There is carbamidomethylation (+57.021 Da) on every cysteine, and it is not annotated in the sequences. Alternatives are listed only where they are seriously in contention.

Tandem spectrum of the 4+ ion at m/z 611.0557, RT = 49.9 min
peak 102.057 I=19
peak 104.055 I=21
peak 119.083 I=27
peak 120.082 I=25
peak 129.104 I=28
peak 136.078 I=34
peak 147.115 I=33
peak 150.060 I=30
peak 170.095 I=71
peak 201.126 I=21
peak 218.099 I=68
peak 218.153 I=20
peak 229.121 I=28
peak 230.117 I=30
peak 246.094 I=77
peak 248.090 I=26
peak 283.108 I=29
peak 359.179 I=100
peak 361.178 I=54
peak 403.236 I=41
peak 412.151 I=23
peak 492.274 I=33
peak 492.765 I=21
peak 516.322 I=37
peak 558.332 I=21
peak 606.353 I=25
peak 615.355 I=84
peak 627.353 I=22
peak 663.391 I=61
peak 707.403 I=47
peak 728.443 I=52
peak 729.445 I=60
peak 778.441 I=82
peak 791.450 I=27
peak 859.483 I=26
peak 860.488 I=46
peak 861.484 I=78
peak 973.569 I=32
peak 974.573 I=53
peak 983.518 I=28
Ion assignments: 983.518 is y8; 230.117 is b2; 102.057 is imm(E); 104.055 is imm(M); 120.082 is imm(F)
Candidate: TQAVQFHADMIDTPGEFIQHR [uncertain]
Observed mass: 2440.194 Da

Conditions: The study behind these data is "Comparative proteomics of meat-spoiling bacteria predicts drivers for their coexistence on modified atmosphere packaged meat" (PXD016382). Sample conditions: material: bacterial cells; medium: meat simulation medium; time: exponential growth phase. Protein cleavage by trypsin. Instrument: Q Exactive HF-X, HCD.